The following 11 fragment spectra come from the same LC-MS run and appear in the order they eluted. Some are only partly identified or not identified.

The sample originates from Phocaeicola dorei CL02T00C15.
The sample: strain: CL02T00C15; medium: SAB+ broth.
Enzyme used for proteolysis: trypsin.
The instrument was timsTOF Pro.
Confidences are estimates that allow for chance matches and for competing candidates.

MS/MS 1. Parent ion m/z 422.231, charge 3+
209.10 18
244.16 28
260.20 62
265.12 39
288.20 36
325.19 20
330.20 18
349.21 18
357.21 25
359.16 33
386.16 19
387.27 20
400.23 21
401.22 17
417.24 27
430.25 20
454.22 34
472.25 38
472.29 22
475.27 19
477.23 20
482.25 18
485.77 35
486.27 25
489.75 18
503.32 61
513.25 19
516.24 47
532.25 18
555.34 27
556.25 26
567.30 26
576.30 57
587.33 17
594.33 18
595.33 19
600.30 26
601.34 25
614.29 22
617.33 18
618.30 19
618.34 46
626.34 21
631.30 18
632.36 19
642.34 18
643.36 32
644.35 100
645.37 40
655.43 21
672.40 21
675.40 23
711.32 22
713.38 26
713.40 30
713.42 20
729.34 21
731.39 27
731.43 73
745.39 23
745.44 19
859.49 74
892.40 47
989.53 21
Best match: IYEQIDKDLK (very strong, 99%)
Cleavages seen: 6 of 9
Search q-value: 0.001
Order not fixed by the main ion series: Y2-E3, K7-D8, L9-K10
Fragment annotation:
209.10 18 unknown
244.16 28 unknown
260.20 62 y2
265.12 39 unknown
288.20 36 unknown
325.19 20 unknown
330.20 18 unknown
349.21 18 unknown
357.21 25 y3-H2O
359.16 33 internal-DKD
386.16 19 unknown
387.27 20 unknown
400.23 21 unknown
401.22 17 unknown
417.24 27 unknown
430.25 20 y7(2+)
454.22 34 unknown
472.25 38 unknown
472.29 22 unknown
475.27 19 unknown
477.23 20 unknown
482.25 18 unknown
485.77 35 y8-H2O(2+)
486.27 25 unknown
489.75 18 unknown
503.32 61 y4
513.25 19 unknown
516.24 47 b4-H2O
532.25 18 unknown
555.34 27 unknown
556.25 26 unknown
567.30 26 y9-H2O(2+)
576.30 57 y9(2+)
587.33 17 unknown
594.33 18 unknown
595.33 19 unknown
600.30 26 unknown
601.34 25 unknown
614.29 22 unknown
617.33 18 unknown
618.30 19 unknown
618.34 46 y5
626.34 21 unknown
631.30 18 unknown
632.36 19 unknown
642.34 18 unknown
643.36 32 unknown
644.35 100 unknown
645.37 40 unknown
655.43 21 unknown
672.40 21 unknown
675.40 23 unknown
711.32 22 unknown
713.38 26 unknown
713.40 30 unknown
713.42 20 y6-H2O
729.34 21 unknown
731.39 27 unknown
731.43 73 y6
745.39 23 unknown
745.44 19 unknown
859.49 74 y7
892.40 47 unknown
989.53 21 unknown

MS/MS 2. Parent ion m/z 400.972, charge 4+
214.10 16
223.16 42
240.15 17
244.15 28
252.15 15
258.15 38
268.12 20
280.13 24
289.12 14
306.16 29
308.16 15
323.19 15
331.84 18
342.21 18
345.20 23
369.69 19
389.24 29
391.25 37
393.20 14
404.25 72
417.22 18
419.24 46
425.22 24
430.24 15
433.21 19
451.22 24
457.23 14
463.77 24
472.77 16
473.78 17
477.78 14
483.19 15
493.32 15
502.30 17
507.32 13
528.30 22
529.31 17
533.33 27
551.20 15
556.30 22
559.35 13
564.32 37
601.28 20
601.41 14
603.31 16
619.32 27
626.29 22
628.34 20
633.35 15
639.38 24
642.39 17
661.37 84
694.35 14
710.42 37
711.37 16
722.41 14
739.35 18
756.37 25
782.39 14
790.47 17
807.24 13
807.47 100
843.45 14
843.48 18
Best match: TELEALHPAHIIEK (strong, 90%)
Cleavages seen: 6 of 13
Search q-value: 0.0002
Order not fixed by the main ion series: T1-A5, H10-I11, I12-K14
Fragment annotation:
214.10 16 unknown
223.16 42 unknown
240.15 17 unknown
244.15 28 unknown
252.15 15 unknown
258.15 38 y2-H2O
268.12 20 unknown
280.13 24 unknown
289.12 14 unknown
306.16 29 internal-HPA
308.16 15 unknown
323.19 15 unknown
331.84 18 unknown
342.21 18 unknown
345.20 23 unknown
369.69 19 unknown
389.24 29 y3
391.25 37 unknown
393.20 14 unknown
404.25 72 y7(2+)
417.22 18 unknown
419.24 46 internal-ALHP
425.22 24 unknown
430.24 15 unknown
433.21 19 unknown
451.22 24 unknown
457.23 14 unknown
463.77 24 y8-H2O(2+)
472.77 16 y8(2+)
473.78 17 unknown
477.78 14 unknown
483.19 15 unknown
493.32 15 unknown
502.30 17 unknown
507.32 13 unknown
528.30 22 unknown
529.31 17 y9(2+)
533.33 27 unknown
551.20 15 unknown
556.30 22 unknown
559.35 13 unknown
564.32 37 unknown
601.28 20 unknown
601.41 14 unknown
603.31 16 unknown
619.32 27 unknown
626.29 22 unknown
628.34 20 unknown
633.35 15 unknown
639.38 24 y5
642.39 17 unknown
661.37 84 internal-PAHIIE
694.35 14 unknown
710.42 37 y6
711.37 16 unknown
722.41 14 unknown
739.35 18 unknown
756.37 25 unknown
782.39 14 unknown
790.47 17 unknown
807.24 13 unknown
807.47 100 y7
843.45 14 unknown
843.48 18 unknown

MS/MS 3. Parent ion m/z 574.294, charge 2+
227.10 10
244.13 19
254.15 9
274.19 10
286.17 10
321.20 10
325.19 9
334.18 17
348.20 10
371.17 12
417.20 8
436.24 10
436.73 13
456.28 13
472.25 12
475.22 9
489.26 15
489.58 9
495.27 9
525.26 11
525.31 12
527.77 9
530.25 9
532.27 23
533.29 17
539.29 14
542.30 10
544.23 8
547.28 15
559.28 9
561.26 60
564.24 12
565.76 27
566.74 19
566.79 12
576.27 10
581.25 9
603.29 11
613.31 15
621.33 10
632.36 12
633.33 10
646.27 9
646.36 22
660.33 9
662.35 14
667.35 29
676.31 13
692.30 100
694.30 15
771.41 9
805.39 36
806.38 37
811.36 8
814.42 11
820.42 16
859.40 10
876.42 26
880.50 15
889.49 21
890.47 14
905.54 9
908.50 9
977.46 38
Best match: AVTAIMGDDVR (very strong, 99%)
Cleavages seen: 6 of 10
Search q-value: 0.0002
Order not fixed by the main ion series: A1-V2, G7-D9, V10-R11
Fragment annotation:
227.10 10 unknown
244.13 19 unknown
254.15 9 b3-H2O
274.19 10 y2
286.17 10 internal-TAI
321.20 10 unknown
325.19 9 b4-H2O
334.18 17 unknown
348.20 10 unknown
371.17 12 unknown
417.20 8 unknown
436.24 10 unknown
436.73 13 unknown
456.28 13 b5
472.25 12 unknown
475.22 9 unknown
489.26 15 unknown
489.58 9 unknown
495.27 9 unknown
525.26 11 unknown
525.31 12 unknown
527.77 9 unknown
530.25 9 y10-NH3(2+)
532.27 23 unknown
533.29 17 unknown
539.29 14 unknown
542.30 10 unknown
544.23 8 y5-NH3
547.28 15 unknown
559.28 9 unknown
561.26 60 y5
564.24 12 unknown
565.76 27 unknown
566.74 19 unknown
566.79 12 unknown
576.27 10 unknown
581.25 9 unknown
603.29 11 unknown
613.31 15 unknown
621.33 10 unknown
632.36 12 unknown
633.33 10 unknown
646.27 9 unknown
646.36 22 unknown
660.33 9 unknown
662.35 14 unknown
667.35 29 unknown
676.31 13 unknown
692.30 100 y6
694.30 15 unknown
771.41 9 unknown
805.39 36 y7
806.38 37 unknown
811.36 8 unknown
814.42 11 unknown
820.42 16 unknown
859.40 10 y8-NH3
876.42 26 y8
880.50 15 unknown
889.49 21 unknown
890.47 14 unknown
905.54 9 unknown
908.50 9 unknown
977.46 38 y9

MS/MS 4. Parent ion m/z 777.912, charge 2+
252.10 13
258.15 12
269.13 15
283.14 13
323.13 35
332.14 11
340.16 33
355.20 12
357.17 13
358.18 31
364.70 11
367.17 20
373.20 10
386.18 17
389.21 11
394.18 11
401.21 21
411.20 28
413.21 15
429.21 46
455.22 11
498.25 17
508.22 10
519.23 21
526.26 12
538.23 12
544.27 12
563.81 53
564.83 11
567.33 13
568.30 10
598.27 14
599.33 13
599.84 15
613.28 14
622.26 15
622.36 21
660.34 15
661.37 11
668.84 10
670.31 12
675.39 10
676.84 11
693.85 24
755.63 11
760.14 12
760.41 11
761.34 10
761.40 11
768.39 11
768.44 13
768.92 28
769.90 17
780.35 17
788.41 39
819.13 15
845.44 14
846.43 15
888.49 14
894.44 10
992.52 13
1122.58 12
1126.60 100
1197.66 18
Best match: ANATAPAINVIENEK (strong, 90%)
Cleavages seen: 5 of 14
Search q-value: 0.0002
Order not fixed by the main ion series: A1-T4, A7-I8, N9-I11, E12-K15
Fragment annotation:
252.10 13 unknown
258.15 12 y2-H2O
269.13 15 unknown
283.14 13 unknown
323.13 35 unknown
332.14 11 unknown
340.16 33 b4-H2O
355.20 12 unknown
357.17 13 internal-IEN
358.18 31 b4
364.70 11 unknown
367.17 20 unknown
373.20 10 unknown
386.18 17 unknown
389.21 11 unknown
394.18 11 unknown
401.21 21 unknown
411.20 28 b5-H2O
413.21 15 unknown
429.21 46 b5
455.22 11 unknown
498.25 17 unknown
508.22 10 unknown
519.23 21 y4
526.26 12 b6
538.23 12 unknown
544.27 12 unknown
563.81 53 y10(2+)
564.83 11 unknown
567.33 13 unknown
568.30 10 unknown
598.27 14 unknown
599.33 13 y11(2+)
599.84 15 unknown
613.28 14 unknown
622.26 15 unknown
622.36 21 unknown
660.34 15 unknown
661.37 11 unknown
668.84 10 unknown
670.31 12 unknown
675.39 10 unknown
676.84 11 unknown
693.85 24 unknown
755.63 11 unknown
760.14 12 unknown
760.41 11 unknown
761.34 10 unknown
761.40 11 unknown
768.39 11 unknown
768.44 13 unknown
768.92 28 unknown
769.90 17 unknown
780.35 17 unknown
788.41 39 unknown
819.13 15 unknown
845.44 14 y7
846.43 15 unknown
888.49 14 unknown
894.44 10 unknown
992.52 13 unknown
1122.58 12 unknown
1126.60 100 y10
1197.66 18 y11

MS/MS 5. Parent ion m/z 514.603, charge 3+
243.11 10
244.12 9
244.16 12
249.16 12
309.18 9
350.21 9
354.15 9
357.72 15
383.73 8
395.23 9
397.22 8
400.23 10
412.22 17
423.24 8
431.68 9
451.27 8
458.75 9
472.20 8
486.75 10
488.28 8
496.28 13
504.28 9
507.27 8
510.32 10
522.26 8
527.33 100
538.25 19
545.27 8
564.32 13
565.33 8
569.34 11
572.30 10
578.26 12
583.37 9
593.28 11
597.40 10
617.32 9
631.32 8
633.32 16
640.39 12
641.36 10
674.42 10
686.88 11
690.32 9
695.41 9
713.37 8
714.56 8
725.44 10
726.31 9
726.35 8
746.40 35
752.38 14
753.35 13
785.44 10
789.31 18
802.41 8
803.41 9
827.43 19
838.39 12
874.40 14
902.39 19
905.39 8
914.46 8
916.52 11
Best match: M[+15.9949]DDKPGELIPAALR (weak, 50%) / MDDKP[+15.9949]GELIPAALR (very weak, 5%)
The fragments leave the site open.
Fragment annotation (best match):
243.11 10 unknown
244.12 9 unknown
244.16 12 unknown
249.16 12 unknown
309.18 9 unknown
350.21 9 unknown
354.15 9 unknown
357.72 15 unknown
383.73 8 unknown
395.23 9 unknown
397.22 8 unknown
400.23 10 unknown
412.22 17 unknown
423.24 8 unknown
431.68 9 unknown
451.27 8 unknown
458.75 9 unknown
472.20 8 unknown
486.75 10 unknown
488.28 8 unknown
496.28 13 unknown
504.28 9 unknown
507.27 8 unknown
510.32 10 unknown
522.26 8 unknown
527.33 100 y5
538.25 19 unknown
545.27 8 unknown
564.32 13 unknown
565.33 8 unknown
569.34 11 unknown
572.30 10 unknown
578.26 12 unknown
583.37 9 unknown
593.28 11 unknown
597.40 10 unknown
617.32 9 unknown
631.32 8 unknown
633.32 16 unknown
640.39 12 unknown
641.36 10 unknown
674.42 10 unknown
686.88 11 unknown
690.32 9 unknown
695.41 9 unknown
713.37 8 unknown
714.56 8 unknown
725.44 10 unknown
726.31 9 unknown
726.35 8 unknown
746.40 35 unknown
752.38 14 unknown
753.35 13 unknown
785.44 10 unknown
789.31 18 b7
802.41 8 unknown
803.41 9 unknown
827.43 19 unknown
838.39 12 b8-CH4SO
874.40 14 a8
902.39 19 b8
905.39 8 unknown
914.46 8 unknown
916.52 11 unknown

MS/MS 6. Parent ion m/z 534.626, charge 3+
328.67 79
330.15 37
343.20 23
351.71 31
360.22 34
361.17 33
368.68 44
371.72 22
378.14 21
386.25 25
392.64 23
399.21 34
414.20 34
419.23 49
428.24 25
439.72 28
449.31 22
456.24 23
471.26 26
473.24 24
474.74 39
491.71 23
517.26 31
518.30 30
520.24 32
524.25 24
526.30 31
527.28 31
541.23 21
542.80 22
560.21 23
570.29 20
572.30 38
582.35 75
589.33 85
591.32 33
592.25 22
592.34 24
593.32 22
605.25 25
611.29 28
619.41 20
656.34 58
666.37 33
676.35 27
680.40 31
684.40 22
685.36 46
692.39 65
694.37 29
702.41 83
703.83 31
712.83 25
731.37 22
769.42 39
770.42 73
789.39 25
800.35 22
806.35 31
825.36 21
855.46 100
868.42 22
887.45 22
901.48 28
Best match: TLQQQGIMIAVASNK (very strong, 99%)
Cleavages seen: 9 of 14
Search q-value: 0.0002
Order not fixed by the main ion series: T1-L2, Q5-G6, A12-K15
Fragment annotation:
328.67 79 unknown
330.15 37 unknown
343.20 23 b3
351.71 31 y7(2+)
360.22 34 unknown
361.17 33 unknown
368.68 44 unknown
371.72 22 unknown
378.14 21 unknown
386.25 25 unknown
392.64 23 unknown
399.21 34 unknown
414.20 34 unknown
419.23 49 y4
428.24 25 unknown
439.72 28 unknown
449.31 22 unknown
456.24 23 unknown
471.26 26 b4
473.24 24 unknown
474.74 39 unknown
491.71 23 unknown
517.26 31 unknown
518.30 30 y5
520.24 32 unknown
524.25 24 unknown
526.30 31 unknown
527.28 31 unknown
541.23 21 unknown
542.80 22 unknown
560.21 23 unknown
570.29 20 unknown
572.30 38 y6-NH3
582.35 75 unknown
589.33 85 y6
591.32 33 unknown
592.25 22 unknown
592.34 24 unknown
593.32 22 unknown
605.25 25 unknown
611.29 28 unknown
619.41 20 unknown
656.34 58 b6
666.37 33 unknown
676.35 27 unknown
680.40 31 unknown
684.40 22 y7-H2O
685.36 46 y13-H2O(2+)
692.39 65 unknown
694.37 29 y13(2+)
702.41 83 y7
703.83 31 unknown
712.83 25 unknown
731.37 22 unknown
769.42 39 b7
770.42 73 unknown
789.39 25 unknown
800.35 22 unknown
806.35 31 unknown
825.36 21 unknown
855.46 100 unknown
868.42 22 unknown
887.45 22 unknown
901.48 28 unknown

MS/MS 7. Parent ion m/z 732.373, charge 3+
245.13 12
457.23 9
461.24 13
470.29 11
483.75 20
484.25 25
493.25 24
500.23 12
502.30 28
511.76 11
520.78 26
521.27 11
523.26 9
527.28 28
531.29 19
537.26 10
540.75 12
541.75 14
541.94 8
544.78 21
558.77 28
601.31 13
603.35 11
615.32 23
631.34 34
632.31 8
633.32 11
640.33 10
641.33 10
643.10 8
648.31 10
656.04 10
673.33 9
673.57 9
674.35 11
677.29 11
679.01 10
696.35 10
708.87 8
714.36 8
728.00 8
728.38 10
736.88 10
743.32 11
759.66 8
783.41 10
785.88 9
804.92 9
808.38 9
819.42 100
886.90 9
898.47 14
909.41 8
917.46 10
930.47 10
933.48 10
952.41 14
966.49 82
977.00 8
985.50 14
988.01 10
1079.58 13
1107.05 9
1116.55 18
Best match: IDKLNQADSMIFSTENQLK (strong, 90%)
Cleavages seen: 7 of 18
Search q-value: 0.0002
Species: Phocaeicola dorei
Order not fixed by the main ion series: I1-D8, S13-T14, N16-K19
Fragment annotation:
245.13 12 unknown
457.23 9 unknown
461.24 13 unknown
470.29 11 unknown
483.75 20 y8(2+)
484.25 25 b9-H2O(2+)
493.25 24 b9(2+)
500.23 12 unknown
502.30 28 y4
511.76 11 unknown
520.78 26 unknown
521.27 11 unknown
523.26 9 unknown
527.28 28 unknown
531.29 19 y9-H2O(2+)
537.26 10 unknown
540.75 12 unknown
541.75 14 unknown
541.94 8 unknown
544.78 21 unknown
558.77 28 b10(2+)
601.31 13 unknown
603.35 11 unknown
615.32 23 b11(2+)
631.34 34 y5
632.31 8 unknown
633.32 11 unknown
640.33 10 unknown
641.33 10 unknown
643.10 8 unknown
648.31 10 unknown
656.04 10 unknown
673.33 9 unknown
673.57 9 unknown
674.35 11 unknown
677.29 11 unknown
679.01 10 unknown
696.35 10 unknown
708.87 8 unknown
714.36 8 unknown
728.00 8 unknown
728.38 10 unknown
736.88 10 unknown
743.32 11 unknown
759.66 8 unknown
783.41 10 unknown
785.88 9 unknown
804.92 9 unknown
808.38 9 unknown
819.42 100 y7
886.90 9 unknown
898.47 14 b8
909.41 8 unknown
917.46 10 unknown
930.47 10 unknown
933.48 10 unknown
952.41 14 unknown
966.49 82 y8
977.00 8 unknown
985.50 14 b9
988.01 10 unknown
1079.58 13 y9
1107.05 9 unknown
1116.55 18 b10

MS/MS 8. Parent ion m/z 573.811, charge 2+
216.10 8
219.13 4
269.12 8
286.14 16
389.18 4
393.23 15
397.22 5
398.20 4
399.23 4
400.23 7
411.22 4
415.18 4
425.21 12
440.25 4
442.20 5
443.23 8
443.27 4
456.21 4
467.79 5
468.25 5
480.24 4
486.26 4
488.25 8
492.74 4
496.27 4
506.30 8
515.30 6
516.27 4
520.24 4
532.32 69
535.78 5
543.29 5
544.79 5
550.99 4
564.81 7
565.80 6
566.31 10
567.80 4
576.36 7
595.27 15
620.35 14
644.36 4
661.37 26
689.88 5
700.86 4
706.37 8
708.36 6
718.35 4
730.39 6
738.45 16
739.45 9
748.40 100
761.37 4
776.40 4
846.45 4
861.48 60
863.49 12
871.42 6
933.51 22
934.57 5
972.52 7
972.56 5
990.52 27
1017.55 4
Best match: GVELSEPFLR (very strong, 99%)
Cleavages seen: 6 of 9
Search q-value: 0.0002
Species: Phocaeicola dorei
Order not fixed by the main ion series: G1-V2, P7-L9
Fragment annotation:
216.10 8 unknown
219.13 4 unknown
269.12 8 unknown
286.14 16 b3
389.18 4 unknown
393.23 15 unknown
397.22 5 unknown
398.20 4 unknown
399.23 4 b4
400.23 7 unknown
411.22 4 unknown
415.18 4 unknown
425.21 12 unknown
440.25 4 unknown
442.20 5 unknown
443.23 8 unknown
443.27 4 unknown
456.21 4 unknown
467.79 5 unknown
468.25 5 b5-H2O
480.24 4 unknown
486.26 4 b5
488.25 8 unknown
492.74 4 unknown
496.27 4 unknown
506.30 8 unknown
515.30 6 y4-NH3
516.27 4 unknown
520.24 4 unknown
532.32 69 y4
535.78 5 unknown
543.29 5 unknown
544.79 5 unknown
550.99 4 unknown
564.81 7 prec-H2O(2+)
565.80 6 unknown
566.31 10 unknown
567.80 4 unknown
576.36 7 unknown
595.27 15 unknown
620.35 14 unknown
644.36 4 unknown
661.37 26 y5
689.88 5 unknown
700.86 4 unknown
706.37 8 unknown
708.36 6 unknown
718.35 4 unknown
730.39 6 y6-H2O
738.45 16 unknown
739.45 9 unknown
748.40 100 y6
761.37 4 unknown
776.40 4 unknown
846.45 4 unknown
861.48 60 y7
863.49 12 unknown
871.42 6 unknown
933.51 22 unknown
934.57 5 unknown
972.52 7 b9
972.56 5 unknown
990.52 27 y8
1017.55 4 unknown

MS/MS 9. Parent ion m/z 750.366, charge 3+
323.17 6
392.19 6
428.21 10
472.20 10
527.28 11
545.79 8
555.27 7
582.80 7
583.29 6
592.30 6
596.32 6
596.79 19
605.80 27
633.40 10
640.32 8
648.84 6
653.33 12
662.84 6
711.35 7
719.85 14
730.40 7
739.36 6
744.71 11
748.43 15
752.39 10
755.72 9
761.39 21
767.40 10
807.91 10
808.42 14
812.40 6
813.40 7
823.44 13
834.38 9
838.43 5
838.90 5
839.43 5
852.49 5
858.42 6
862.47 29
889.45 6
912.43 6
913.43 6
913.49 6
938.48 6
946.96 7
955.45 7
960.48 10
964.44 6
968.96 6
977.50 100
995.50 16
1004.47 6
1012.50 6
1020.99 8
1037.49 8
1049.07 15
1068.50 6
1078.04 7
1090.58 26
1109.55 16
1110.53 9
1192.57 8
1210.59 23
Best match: IGADDYITKPFSM[+15.9949]EELTFR (strong, 90%)
Cleavages seen: 7 of 18
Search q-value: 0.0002
Order not fixed by the main ion series: G2-A3, I7-K9, P10-T17, F18-R19
Fragment annotation:
323.17 6 unknown
392.19 6 unknown
428.21 10 unknown
472.20 10 b5
527.28 11 unknown
545.79 8 unknown
555.27 7 unknown
582.80 7 unknown
583.29 6 unknown
592.30 6 unknown
596.32 6 unknown
596.79 19 unknown
605.80 27 unknown
633.40 10 unknown
640.32 8 unknown
648.84 6 unknown
653.33 12 unknown
662.84 6 unknown
711.35 7 unknown
719.85 14 unknown
730.40 7 unknown
739.36 6 unknown
744.71 11 unknown
748.43 15 unknown
752.39 10 unknown
755.72 9 unknown
761.39 21 unknown
767.40 10 unknown
807.91 10 y13(2+)
808.42 14 y13(2+) iso1
812.40 6 unknown
813.40 7 unknown
823.44 13 unknown
834.38 9 unknown
838.43 5 unknown
838.90 5 unknown
839.43 5 unknown
852.49 5 unknown
858.42 6 unknown
862.47 29 unknown
889.45 6 y14(2+)
912.43 6 unknown
913.43 6 unknown
913.49 6 unknown
938.48 6 unknown
946.96 7 y15(2+)
955.45 7 b17-H2O(2+)
960.48 10 b9-NH3
964.44 6 b17(2+)
968.96 6 unknown
977.50 100 b9
995.50 16 unknown
1004.47 6 y16(2+)
1012.50 6 unknown
1020.99 8 unknown
1037.49 8 unknown
1049.07 15 unknown
1068.50 6 y18(2+)
1078.04 7 unknown
1090.58 26 unknown
1109.55 16 unknown
1110.53 9 unknown
1192.57 8 unknown
1210.59 23 unknown

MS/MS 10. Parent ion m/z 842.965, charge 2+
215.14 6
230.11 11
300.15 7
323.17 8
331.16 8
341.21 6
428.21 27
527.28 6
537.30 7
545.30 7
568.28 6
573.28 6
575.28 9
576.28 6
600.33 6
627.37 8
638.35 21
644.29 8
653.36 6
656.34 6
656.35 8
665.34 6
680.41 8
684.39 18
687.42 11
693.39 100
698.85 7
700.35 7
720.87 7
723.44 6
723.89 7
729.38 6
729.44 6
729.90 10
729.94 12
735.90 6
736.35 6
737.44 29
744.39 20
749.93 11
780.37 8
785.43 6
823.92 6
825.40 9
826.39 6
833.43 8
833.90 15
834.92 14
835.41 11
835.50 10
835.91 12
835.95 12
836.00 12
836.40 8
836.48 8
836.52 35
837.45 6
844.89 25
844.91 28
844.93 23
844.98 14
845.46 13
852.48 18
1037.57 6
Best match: DAIPATSTQILQGITR (strong, 90%)
Cleavages seen: 4 of 15
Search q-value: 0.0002
Species: Phocaeicola dorei
Order not fixed by the main ion series: D1-A2, P4-S7, T8-I10, L11-R16
Fragment annotation:
215.14 6 unknown
230.11 11 unknown
300.15 7 b3
323.17 8 unknown
331.16 8 unknown
341.21 6 unknown
428.21 27 unknown
527.28 6 unknown
537.30 7 unknown
545.30 7 unknown
568.28 6 unknown
573.28 6 unknown
575.28 9 unknown
576.28 6 unknown
600.33 6 y11-H2O(2+)
627.37 8 unknown
638.35 21 unknown
644.29 8 unknown
653.36 6 unknown
656.34 6 b7
656.35 8 unknown
665.34 6 unknown
680.41 8 unknown
684.39 18 y13-H2O(2+)
687.42 11 y6
693.39 100 y13(2+)
698.85 7 unknown
700.35 7 unknown
720.87 7 unknown
723.44 6 unknown
723.89 7 unknown
729.38 6 unknown
729.44 6 unknown
729.90 10 unknown
729.94 12 unknown
735.90 6 unknown
736.35 6 unknown
737.44 29 unknown
744.39 20 unknown
749.93 11 y14(2+)
780.37 8 unknown
785.43 6 unknown
823.92 6 unknown
825.40 9 unknown
826.39 6 unknown
833.43 8 unknown
833.90 15 unknown
834.92 14 unknown
835.41 11 unknown
835.50 10 unknown
835.91 12 unknown
835.95 12 unknown
836.00 12 unknown
836.40 8 unknown
836.48 8 unknown
836.52 35 unknown
837.45 6 unknown
844.89 25 unknown
844.91 28 unknown
844.93 23 unknown
844.98 14 unknown
845.46 13 unknown
852.48 18 unknown
1037.57 6 unknown

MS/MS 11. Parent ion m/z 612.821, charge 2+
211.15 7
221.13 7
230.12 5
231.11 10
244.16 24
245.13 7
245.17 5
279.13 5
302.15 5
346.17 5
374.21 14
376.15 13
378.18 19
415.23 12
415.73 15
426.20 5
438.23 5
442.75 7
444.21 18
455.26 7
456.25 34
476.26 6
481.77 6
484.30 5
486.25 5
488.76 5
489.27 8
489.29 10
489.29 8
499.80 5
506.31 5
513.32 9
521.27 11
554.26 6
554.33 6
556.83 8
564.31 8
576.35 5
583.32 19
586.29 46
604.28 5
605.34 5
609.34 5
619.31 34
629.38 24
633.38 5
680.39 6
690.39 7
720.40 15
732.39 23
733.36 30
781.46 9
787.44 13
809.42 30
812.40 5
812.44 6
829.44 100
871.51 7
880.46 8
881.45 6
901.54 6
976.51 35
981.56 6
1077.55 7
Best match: FTFPLYPDPK (very strong, 99%)
Cleavages seen: 7 of 9
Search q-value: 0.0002
Order not fixed by the main ion series: P7-D8, P9-K10
Fragment annotation:
211.15 7 unknown
221.13 7 a2
230.12 5 unknown
231.11 10 b2-H2O
244.16 24 y2
245.13 7 unknown
245.17 5 unknown
279.13 5 unknown
302.15 5 unknown
346.17 5 unknown
374.21 14 internal-PLY
376.15 13 internal-YPD
378.18 19 b3-H2O
415.23 12 y7(2+)
415.73 15 unknown
426.20 5 unknown
438.23 5 y4-H2O
442.75 7 unknown
444.21 18 unknown
455.26 7 unknown
456.25 34 y4
476.26 6 unknown
481.77 6 unknown
484.30 5 unknown
486.25 5 unknown
488.76 5 y8(2+)
489.27 8 unknown
489.29 10 unknown
489.29 8 unknown
499.80 5 unknown
506.31 5 unknown
513.32 9 unknown
521.27 11 internal-FPLY
554.26 6 unknown
554.33 6 unknown
556.83 8 unknown
564.31 8 unknown
576.35 5 unknown
583.32 19 unknown
586.29 46 internal-PLYPD
604.28 5 unknown
605.34 5 unknown
609.34 5 unknown
619.31 34 y5
629.38 24 unknown
633.38 5 unknown
680.39 6 unknown
690.39 7 unknown
720.40 15 unknown
732.39 23 y6
733.36 30 unknown
781.46 9 unknown
787.44 13 unknown
809.42 30 unknown
812.40 5 unknown
812.44 6 unknown
829.44 100 y7
871.51 7 unknown
880.46 8 unknown
881.45 6 unknown
901.54 6 unknown
976.51 35 y8
981.56 6 unknown
1077.55 7 y9